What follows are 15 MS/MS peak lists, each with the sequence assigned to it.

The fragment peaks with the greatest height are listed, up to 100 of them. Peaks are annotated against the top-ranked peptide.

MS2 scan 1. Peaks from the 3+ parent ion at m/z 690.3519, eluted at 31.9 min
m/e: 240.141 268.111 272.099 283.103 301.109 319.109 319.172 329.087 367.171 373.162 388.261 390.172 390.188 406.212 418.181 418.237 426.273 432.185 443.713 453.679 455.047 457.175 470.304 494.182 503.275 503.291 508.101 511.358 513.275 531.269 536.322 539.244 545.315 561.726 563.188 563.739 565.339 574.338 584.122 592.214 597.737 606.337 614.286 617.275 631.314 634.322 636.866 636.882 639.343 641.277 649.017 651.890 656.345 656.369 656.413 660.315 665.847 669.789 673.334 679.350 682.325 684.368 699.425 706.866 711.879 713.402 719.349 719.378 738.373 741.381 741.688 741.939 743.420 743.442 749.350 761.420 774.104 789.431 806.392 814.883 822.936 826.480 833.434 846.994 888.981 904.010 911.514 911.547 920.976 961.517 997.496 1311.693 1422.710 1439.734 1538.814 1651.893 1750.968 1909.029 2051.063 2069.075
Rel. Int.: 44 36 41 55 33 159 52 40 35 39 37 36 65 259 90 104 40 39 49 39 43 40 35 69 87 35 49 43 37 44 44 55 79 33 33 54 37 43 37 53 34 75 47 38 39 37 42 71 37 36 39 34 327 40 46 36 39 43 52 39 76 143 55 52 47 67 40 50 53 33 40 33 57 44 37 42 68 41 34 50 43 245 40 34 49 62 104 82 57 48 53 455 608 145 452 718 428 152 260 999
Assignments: b3 = 319.11 | y3 = 319.17 | a4 = 390.19 | y4 = 406.21 | b4 = 418.18 | internal PLSK = 426.27 | y8++ = 443.71 | b5 = 531.27 | y6 = 634.32 | y12++ = 656.35 | precursor-H2O+++ = 684.37 | b7-NH3 = 741.38 | y7 = 749.35 | y17++ = 911.51 | y9-NH3 = 997.50 | y12 = 1311.69 | y13-NH3 = 1422.71 | y13 = 1439.73 | y14 = 1538.81 | y15 = 1651.89 | y16 = 1750.97 | y18 = 1909.03 | precursor = 2069.08
Interpretation: C[Carbamidomethyl]SAVLVQPLSKHDLDSSGR
Assignment confidence: almost certain
Cleavages seen: 12 of 18
Observed mass: 2068.034 Da

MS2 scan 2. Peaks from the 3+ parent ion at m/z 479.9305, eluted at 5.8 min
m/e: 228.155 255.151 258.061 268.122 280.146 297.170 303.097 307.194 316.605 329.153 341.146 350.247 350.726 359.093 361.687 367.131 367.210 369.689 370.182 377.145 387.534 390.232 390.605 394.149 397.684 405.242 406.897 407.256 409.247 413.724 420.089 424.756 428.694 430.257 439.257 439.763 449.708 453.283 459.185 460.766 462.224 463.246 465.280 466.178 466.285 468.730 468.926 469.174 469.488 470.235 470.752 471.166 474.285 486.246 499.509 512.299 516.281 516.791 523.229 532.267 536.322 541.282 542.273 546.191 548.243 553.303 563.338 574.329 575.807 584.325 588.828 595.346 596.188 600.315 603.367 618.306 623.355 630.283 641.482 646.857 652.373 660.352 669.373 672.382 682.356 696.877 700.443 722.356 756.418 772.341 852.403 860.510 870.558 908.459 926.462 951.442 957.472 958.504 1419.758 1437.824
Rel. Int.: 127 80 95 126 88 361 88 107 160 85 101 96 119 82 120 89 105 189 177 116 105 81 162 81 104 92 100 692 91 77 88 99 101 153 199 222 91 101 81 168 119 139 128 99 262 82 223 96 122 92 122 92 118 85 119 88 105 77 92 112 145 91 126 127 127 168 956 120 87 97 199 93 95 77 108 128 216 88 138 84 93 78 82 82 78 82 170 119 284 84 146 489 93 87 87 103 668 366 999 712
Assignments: y7++ = 350.73 | b6++ = 369.69 | b3-NH3 = 390.23 | b3 = 407.26 | y10++ = 516.28 | b10-H2O++ = 532.27 | b10++ = 541.28 | y11-H2O++ = 575.81 | y7 = 700.44 | b8 = 852.40
Interpretation: IRHESDGGTKPLK
Assignment confidence: highly likely
Cleavages seen: 4 of 12
Observed mass: 1436.770 Da

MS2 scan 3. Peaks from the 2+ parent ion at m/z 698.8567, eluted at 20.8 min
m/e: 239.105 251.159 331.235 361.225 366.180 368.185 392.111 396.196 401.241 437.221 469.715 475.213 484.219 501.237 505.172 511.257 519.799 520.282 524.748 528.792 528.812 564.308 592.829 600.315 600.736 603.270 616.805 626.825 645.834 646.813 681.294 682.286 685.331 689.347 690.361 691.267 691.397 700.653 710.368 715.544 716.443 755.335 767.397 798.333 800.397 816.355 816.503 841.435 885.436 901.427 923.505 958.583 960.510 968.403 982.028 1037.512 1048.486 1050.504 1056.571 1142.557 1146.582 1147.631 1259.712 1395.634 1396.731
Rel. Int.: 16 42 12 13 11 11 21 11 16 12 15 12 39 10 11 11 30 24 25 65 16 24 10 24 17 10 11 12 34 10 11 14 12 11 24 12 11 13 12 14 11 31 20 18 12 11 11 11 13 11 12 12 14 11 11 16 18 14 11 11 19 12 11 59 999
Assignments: b2 = 251.16 | y3 = 331.24 | b3 = 366.18 | b4 = 437.22 | b9-H2O++ = 475.21 | b9++ = 484.22 | b10-H2O++ = 524.75 | b12-H2O++ = 616.81 | b6 = 681.29 | precursor-NH3++ = 690.36 | y7 = 716.44 | y9 = 960.51 | b10-H2O = 1048.49 | y11 = 1146.58 | precursor = 1396.73
Interpretation: HLDAEDGQTVIAK
Assignment confidence: highly likely
Cleavages seen: 6 of 12
Observed mass: 1395.699 Da

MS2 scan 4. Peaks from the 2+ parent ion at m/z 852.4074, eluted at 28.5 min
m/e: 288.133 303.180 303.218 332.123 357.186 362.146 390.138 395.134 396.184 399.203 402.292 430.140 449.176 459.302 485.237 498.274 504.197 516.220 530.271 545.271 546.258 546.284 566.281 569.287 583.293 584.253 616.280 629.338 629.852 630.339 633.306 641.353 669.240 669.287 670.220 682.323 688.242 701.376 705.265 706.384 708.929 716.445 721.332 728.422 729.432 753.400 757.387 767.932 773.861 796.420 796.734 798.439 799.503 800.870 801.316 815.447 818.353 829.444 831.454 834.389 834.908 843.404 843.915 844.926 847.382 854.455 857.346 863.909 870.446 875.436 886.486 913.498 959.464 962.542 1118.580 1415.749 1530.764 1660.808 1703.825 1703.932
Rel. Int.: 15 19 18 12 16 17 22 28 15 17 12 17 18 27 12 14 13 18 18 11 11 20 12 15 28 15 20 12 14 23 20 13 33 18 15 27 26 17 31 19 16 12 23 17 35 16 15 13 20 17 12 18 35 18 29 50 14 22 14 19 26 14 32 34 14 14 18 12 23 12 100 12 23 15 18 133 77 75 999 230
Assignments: y2 = 303.22 | a3 = 362.15 | b3 = 390.14 | y3 = 402.29 | y13++ = 629.34 | b7 = 705.27 | b8-NH3 = 801.32 | y8 = 815.45 | b8 = 818.35 | precursor-H2O++ = 843.40 | y9 = 886.49 | y15 = 1415.75 | y16 = 1530.76 | precursor = 1703.83
Interpretation: [Acetyl]-MDTGGNSLASGPDGVKR
Assignment confidence: almost certain
Cleavages seen: 9 of 16
Observed mass: 1702.800 Da

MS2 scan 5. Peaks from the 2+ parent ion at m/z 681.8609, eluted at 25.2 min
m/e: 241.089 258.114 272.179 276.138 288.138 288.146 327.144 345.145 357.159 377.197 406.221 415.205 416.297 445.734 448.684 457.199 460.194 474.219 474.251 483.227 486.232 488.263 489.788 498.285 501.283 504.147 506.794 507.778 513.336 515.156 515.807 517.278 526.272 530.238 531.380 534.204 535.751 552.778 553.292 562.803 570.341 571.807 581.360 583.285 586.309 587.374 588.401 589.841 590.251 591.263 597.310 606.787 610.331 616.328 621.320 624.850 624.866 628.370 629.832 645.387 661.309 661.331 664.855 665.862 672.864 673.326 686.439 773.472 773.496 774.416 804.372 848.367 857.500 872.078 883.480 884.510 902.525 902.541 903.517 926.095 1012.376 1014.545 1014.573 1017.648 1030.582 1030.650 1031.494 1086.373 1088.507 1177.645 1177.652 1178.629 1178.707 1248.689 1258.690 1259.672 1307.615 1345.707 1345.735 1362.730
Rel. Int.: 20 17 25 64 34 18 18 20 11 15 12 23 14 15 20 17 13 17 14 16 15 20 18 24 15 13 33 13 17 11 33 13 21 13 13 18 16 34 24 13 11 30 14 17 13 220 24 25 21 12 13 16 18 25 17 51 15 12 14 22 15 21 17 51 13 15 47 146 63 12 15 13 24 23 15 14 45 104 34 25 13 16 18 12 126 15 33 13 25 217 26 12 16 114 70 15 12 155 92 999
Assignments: internal QES = 345.15 | y3 = 416.30 | y9-H2O++ = 506.79 | y5-NH3 = 570.34 | y5 = 587.37 | b5 = 590.25 | y11-NH3++ = 616.33 | y11++ = 624.85 | precursor-H2O++ = 672.86 | y6 = 686.44 | y7 = 773.47 | y8-H2O = 884.51 | y8 = 902.53 | y9 = 1030.58 | y10 = 1177.65 | y11 = 1248.69 | precursor = 1362.73
Interpretation: NAFQESVGNRLK
Assignment confidence: almost certain
Cleavages seen: 8 of 11
Organism: Arabidopsis thaliana
Observed mass: 1361.707 Da

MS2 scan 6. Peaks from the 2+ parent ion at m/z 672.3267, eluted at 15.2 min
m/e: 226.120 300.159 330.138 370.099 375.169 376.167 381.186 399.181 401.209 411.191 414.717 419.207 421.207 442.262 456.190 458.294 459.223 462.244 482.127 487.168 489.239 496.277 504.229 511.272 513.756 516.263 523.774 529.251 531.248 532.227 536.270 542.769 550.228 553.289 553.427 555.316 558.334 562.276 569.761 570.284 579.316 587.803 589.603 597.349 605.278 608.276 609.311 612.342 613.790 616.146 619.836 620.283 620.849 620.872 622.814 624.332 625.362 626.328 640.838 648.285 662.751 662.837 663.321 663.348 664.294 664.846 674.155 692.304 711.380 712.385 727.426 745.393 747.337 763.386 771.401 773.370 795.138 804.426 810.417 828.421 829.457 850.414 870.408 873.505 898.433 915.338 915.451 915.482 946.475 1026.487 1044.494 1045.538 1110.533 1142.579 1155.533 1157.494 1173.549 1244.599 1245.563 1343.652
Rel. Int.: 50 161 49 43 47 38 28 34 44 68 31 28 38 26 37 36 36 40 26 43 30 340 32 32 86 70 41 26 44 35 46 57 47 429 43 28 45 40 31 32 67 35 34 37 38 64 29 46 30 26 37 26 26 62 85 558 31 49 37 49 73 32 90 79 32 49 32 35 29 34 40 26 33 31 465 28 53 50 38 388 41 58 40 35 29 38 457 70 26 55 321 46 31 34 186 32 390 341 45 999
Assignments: internal AGP = 226.12 | b3 = 300.16 | b4-H2O = 411.19 | y8++ = 414.72 | y4 = 496.28 | y10-H2O++ = 513.76 | y5-NH3 = 536.27 | y5 = 553.29 | y12-H2O++ = 613.79 | y6 = 624.33 | precursor-H2O++ = 663.32 | y7 = 771.40 | b8-H2O = 773.37 | y8-H2O = 810.42 | y8 = 828.42 | y9-NH3 = 898.43 | y9 = 915.45 | y10-H2O = 1026.49 | y10 = 1044.49 | y11-H2O = 1155.53 | y11 = 1173.55 | y12 = 1244.60 | precursor = 1343.65
Interpretation: VAEESGFAGPSHR
Assignment confidence: almost certain
Cleavages seen: 9 of 12
Observed mass: 1342.639 Da

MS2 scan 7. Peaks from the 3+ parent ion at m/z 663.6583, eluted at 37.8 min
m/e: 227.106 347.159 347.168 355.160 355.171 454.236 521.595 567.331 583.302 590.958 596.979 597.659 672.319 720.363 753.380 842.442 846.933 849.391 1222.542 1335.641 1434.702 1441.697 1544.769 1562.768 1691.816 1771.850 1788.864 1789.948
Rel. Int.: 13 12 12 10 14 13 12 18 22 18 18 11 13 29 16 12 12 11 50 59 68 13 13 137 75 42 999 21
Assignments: internal PE = 227.11 | y3 = 347.17 | internal PEGAV = 454.24 | y5 = 583.30 | y6 = 720.36 | y13++ = 753.38 | y10 = 1222.54 | y11 = 1335.64 | y12 = 1434.70 | y14-H2O = 1544.77 | y14 = 1562.77 | y15 = 1691.82 | y16-NH3 = 1771.85 | y16 = 1788.86
Interpretation: SIPEGAVIC[Carbamidomethyl]NVEHHVGDR
Assignment confidence: almost certain
Cleavages seen: 10 of 17
Organism: Arabidopsis thaliana
Observed mass: 1987.953 Da

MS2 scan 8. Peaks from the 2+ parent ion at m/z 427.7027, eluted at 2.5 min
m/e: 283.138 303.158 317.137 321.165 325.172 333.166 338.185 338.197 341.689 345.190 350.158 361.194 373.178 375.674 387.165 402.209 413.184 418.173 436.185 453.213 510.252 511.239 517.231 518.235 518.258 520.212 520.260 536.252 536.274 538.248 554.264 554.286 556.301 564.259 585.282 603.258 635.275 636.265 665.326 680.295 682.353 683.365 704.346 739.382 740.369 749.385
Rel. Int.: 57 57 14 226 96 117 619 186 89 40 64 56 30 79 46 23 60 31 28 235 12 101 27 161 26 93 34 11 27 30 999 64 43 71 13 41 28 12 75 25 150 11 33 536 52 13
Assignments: b3-H2O = 283.14 | y5-NH3++ = 333.17 | y2 = 338.19 | y5++ = 341.69 | y6-H2O++ = 361.19 | b4 = 402.21 | y3-NH3 = 436.19 | y3 = 453.21 | b5 = 517.23 | y4-H2O = 536.25 | y4 = 554.26 | y5-NH3 = 665.33 | b6 = 680.30 | y5 = 682.35 | y6 = 739.38
Interpretation: DGKTDYR
Assignment confidence: almost certain
Cleavages seen: 6 of 6
Observed mass: 853.391 Da

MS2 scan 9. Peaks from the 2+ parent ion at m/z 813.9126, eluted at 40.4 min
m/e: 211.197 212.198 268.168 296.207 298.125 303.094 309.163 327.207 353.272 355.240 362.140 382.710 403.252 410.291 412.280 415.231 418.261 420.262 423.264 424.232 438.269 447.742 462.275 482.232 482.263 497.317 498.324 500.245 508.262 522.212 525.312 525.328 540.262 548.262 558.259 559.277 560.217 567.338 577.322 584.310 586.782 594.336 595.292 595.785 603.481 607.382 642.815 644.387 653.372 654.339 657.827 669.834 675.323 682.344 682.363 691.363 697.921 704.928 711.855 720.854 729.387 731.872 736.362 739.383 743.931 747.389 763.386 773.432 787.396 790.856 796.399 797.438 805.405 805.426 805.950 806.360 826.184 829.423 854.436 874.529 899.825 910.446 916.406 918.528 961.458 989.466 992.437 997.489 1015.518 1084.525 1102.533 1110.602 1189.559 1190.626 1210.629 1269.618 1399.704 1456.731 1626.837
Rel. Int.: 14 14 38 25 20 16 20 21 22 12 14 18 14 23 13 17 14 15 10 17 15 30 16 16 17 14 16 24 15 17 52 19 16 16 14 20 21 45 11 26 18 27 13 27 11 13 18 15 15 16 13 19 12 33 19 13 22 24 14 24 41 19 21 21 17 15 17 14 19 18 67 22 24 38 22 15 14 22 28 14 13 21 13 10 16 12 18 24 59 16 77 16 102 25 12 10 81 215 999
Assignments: internal LGP = 268.17 | b5-H2O = 420.26 | b5 = 438.27 | a6 = 497.32 | internal PLSSD = 500.25 | b6 = 525.31 | y4 = 567.34 | y10-NH3++ = 586.78 | b7-H2O = 594.34 | y10++ = 595.29 | y11-H2O++ = 642.82 | y5 = 682.34 | precursor-NH3++ = 805.41 | y6 = 829.42 | y8-H2O = 997.49 | y9-H2O = 1084.53 | y9 = 1102.53 | y10 = 1189.56 | y12 = 1399.70 | y13 = 1456.73 | precursor = 1626.84
Interpretation: GLGPLSSDAFDTYKR
Assignment confidence: highly likely
Cleavages seen: 7 of 14
Observed mass: 1625.811 Da

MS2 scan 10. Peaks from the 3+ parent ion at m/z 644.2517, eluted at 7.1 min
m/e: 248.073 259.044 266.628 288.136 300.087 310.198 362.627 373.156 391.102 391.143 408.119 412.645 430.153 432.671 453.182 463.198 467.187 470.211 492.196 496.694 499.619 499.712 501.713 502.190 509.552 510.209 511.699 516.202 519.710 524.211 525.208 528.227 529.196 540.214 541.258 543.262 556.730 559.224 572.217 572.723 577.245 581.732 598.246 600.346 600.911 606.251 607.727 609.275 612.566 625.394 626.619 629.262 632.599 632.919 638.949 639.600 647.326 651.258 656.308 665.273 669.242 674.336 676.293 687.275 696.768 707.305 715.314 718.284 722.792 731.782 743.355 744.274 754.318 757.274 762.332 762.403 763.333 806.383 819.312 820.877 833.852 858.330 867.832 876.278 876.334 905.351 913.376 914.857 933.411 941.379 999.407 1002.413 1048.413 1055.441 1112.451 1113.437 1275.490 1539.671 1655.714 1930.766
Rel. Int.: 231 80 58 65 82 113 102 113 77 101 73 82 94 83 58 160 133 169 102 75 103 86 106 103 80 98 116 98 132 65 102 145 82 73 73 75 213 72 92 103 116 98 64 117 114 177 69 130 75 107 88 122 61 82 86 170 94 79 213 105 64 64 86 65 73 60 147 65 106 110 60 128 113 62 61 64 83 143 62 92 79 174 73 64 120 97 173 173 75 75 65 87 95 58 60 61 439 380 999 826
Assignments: a2 = 248.07 | b8-NH3++ = 430.15 | y3-NH3 = 453.18 | y3 = 470.21 | y9++ = 499.71 | y10-NH3++ = 519.71 | y11++ = 556.73 | b12-H2O++ = 572.22 | b12-H2O++ isotope = 572.72 | y15-NH3++ = 762.33 | b7 = 819.31 | b8-H2O = 858.33 | b8 = 876.33 | y8 = 941.38 | y11 = 1112.45 | precursor = 1930.77
Interpretation: DC[Carbamidomethyl]DQRGSGGGGNDNAC[Carbamidomethyl]YK
Assignment confidence: highly likely
Cleavages seen: 5 of 17
Observed mass: 1929.733 Da

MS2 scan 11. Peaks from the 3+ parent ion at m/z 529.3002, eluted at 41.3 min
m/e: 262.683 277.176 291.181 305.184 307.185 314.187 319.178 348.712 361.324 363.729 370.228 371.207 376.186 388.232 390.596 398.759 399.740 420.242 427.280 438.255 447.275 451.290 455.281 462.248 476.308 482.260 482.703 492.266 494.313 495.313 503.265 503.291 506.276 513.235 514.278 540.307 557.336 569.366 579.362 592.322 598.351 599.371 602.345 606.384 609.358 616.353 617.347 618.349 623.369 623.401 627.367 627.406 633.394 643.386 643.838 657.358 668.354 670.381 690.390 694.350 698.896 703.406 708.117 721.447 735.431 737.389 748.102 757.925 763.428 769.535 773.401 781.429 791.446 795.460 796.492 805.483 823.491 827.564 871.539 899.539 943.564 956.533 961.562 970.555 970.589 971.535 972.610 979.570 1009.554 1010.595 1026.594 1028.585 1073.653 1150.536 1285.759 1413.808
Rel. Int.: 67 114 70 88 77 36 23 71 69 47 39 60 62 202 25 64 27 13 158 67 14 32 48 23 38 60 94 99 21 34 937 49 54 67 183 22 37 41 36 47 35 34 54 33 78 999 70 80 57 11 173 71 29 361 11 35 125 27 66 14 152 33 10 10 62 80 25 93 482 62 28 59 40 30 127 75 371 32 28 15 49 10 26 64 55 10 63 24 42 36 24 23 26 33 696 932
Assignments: b6-H2O++ = 305.18 | b6++ = 314.19 | y4-H2O = 370.23 | y4-NH3 = 371.21 | y4 = 388.23 | internal QGRI = 455.28 | y5 = 503.27 | b5 = 514.28 | y6-H2O = 598.35 | a6 = 599.37 | b6-H2O = 609.36 | y6 = 616.35 | b6 = 627.37 | y12++ = 643.39 | y13-NH3++ = 698.90 | y14++ = 757.93 | y7 = 763.43 | b8-H2O = 805.48 | b8 = 823.49 | b9 = 970.56 | y12 = 1285.76 | y13 = 1413.81
Interpretation: ATQGRIPVFLDGGVR
Assignment confidence: almost certain
Cleavages seen: 9 of 14
Observed mass: 1584.879 Da

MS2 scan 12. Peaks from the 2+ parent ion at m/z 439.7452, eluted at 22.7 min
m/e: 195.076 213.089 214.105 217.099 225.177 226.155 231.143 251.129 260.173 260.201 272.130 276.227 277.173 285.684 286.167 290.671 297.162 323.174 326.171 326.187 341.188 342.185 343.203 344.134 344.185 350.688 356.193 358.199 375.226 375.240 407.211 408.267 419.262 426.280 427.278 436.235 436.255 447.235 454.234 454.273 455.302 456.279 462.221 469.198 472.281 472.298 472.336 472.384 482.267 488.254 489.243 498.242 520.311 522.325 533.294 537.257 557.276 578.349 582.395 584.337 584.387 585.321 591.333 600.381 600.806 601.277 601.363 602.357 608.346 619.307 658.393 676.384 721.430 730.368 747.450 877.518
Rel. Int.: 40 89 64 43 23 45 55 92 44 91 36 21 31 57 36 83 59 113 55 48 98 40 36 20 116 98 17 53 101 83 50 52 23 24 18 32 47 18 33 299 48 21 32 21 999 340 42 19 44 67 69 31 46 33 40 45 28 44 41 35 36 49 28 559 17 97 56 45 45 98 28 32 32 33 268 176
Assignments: internal PD = 213.09 | internal KP = 226.16 | y2 = 260.20 | internal KPD = 341.19 | y3-NH3 = 358.20 | y3 = 375.23 | b3 = 407.21 | y4-H2O = 454.27 | y4 = 472.28 | internal FKPD = 488.25 | y5 = 600.38 | b5-H2O = 601.28 | b5 = 619.31 | y6 = 747.45
Interpretation: MFKPDIK
Assignment confidence: almost certain
Cleavages seen: 5 of 6
Observed mass: 877.476 Da

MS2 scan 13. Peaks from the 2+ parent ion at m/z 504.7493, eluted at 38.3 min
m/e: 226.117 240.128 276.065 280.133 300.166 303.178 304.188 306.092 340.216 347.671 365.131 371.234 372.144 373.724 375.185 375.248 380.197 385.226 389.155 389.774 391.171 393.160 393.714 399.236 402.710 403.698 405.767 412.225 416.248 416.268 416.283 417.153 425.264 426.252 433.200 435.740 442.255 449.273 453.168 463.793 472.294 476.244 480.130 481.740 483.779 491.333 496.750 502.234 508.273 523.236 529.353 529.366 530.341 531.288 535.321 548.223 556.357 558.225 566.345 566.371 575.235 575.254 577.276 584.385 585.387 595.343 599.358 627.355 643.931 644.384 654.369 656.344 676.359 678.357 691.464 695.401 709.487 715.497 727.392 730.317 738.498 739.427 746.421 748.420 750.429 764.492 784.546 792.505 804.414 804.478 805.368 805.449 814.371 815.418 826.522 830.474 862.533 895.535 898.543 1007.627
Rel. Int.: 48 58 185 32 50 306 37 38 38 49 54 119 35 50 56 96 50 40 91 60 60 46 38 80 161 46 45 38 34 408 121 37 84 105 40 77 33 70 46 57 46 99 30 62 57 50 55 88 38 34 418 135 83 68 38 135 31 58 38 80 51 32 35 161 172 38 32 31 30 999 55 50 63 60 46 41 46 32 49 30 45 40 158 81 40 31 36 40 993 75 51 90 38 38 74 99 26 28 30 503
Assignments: y2 = 303.18 | b3 = 365.13 | internal C[Carbamidomethyl]DL = 389.16 | y3-NH3 = 399.24 | y6++ = 402.71 | y3 = 416.27 | y7++ = 476.24 | y4 = 529.35 | b5-H2O = 575.24 | y5-NH3 = 627.36 | y5 = 644.38 | y6 = 804.41
Interpretation: GFC[Carbamidomethyl]DLLQR
Assignment confidence: almost certain
Cleavages seen: 6 of 7
Observed mass: 1007.484 Da

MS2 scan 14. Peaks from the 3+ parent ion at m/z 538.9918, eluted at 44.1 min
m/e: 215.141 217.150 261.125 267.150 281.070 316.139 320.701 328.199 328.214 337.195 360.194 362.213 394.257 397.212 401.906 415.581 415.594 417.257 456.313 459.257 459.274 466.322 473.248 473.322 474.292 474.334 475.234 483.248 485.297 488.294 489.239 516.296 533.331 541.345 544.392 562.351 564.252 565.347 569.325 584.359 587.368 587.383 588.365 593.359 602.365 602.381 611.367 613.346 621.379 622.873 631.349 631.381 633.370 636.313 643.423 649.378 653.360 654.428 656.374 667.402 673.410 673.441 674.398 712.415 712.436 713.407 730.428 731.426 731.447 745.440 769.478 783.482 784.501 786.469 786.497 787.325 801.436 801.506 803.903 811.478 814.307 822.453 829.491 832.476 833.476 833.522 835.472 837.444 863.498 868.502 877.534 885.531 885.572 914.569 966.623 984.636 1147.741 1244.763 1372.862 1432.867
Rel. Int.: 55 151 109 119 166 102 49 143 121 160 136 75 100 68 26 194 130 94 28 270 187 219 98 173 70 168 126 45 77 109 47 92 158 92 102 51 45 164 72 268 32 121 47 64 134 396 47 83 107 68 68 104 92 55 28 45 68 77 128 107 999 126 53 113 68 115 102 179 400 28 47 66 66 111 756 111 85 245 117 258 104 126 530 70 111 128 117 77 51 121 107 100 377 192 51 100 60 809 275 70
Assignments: a2 = 215.14 | y3-NH3 = 328.20 | internal PYV = 360.19 | internal YVV = 362.21 | y4 = 473.32 | internal KPYV = 488.29 | y10-H2O++ = 565.35 | y5-H2O = 584.36 | y5 = 602.37 | b5-H2O = 613.35 | y11++ = 622.87 | b5 = 631.35 | y6-NH3 = 656.37 | y6 = 673.41 | b6-H2O = 712.42 | b6 = 730.43 | y7-NH3 = 769.48 | y7 = 786.50 | b7-H2O = 811.48 | b7 = 829.49 | y8 = 885.57 | y9-H2O = 966.62 | y9 = 984.64 | y11 = 1244.76 | y12 = 1372.86
Interpretation: ELKPYVVLAEKLGR
Assignment confidence: highly likely
Cleavages seen: 8 of 13
Observed mass: 1613.954 Da

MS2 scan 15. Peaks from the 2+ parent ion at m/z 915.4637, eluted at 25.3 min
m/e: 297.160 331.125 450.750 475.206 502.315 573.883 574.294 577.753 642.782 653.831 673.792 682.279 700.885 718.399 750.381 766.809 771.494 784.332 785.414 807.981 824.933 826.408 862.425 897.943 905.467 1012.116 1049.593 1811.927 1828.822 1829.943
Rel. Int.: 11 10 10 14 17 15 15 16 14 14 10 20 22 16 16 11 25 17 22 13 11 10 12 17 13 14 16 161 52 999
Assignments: b3 = 331.13 | b11-NH3++ = 642.78 | b6 = 682.28 | y6 = 771.49 | y8 = 1049.59
Interpretation: ESNVHDVYDKNQILR
Assignment confidence: highly likely
Cleavages seen: 4 of 14
Observed mass: 1828.913 Da

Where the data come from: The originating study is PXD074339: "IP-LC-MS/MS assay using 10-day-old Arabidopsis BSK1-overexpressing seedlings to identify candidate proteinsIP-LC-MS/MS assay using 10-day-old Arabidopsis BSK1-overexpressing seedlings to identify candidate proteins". The sample derives from Arabidopsis thaliana. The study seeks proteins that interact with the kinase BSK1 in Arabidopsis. Sample conditions: material: seedlings; time: 10 days; extract: anti-GFP immunoprecipitation. The peptides result from digestion with trypsin. Spectra from timsTOF Pro, fragmentation method CID.